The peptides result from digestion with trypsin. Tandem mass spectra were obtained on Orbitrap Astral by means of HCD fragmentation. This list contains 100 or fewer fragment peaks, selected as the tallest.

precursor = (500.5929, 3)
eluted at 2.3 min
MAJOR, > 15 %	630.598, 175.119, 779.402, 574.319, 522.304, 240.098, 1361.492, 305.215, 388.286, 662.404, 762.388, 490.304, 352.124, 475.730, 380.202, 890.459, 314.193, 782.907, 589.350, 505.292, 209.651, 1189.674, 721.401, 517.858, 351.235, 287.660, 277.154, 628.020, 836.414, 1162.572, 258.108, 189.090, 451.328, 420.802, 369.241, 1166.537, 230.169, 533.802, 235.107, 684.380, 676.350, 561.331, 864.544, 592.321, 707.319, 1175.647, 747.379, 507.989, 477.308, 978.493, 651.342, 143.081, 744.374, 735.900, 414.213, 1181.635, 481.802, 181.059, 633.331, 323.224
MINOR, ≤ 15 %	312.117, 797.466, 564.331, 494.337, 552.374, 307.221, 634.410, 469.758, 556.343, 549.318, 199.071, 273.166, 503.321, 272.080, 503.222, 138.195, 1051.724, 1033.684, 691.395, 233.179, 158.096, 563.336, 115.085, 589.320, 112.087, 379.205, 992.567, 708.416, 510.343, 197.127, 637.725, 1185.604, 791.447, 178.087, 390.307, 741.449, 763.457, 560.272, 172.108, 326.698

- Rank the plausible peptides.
  1) (tmtpro)-AESEQEAYLR (firm, 99%)

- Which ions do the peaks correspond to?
  - 112.087: imm R-NH3
- 175.119: y1
- 305.215: intact tag
- 505.292: b2
- 522.304: y4
- 564.331: a3
- 574.319: b3-H2O
- 592.321: b3
- 633.331: y5-H2O
- 651.342: y5
- 779.402: y6

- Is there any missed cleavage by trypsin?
  No missed sites.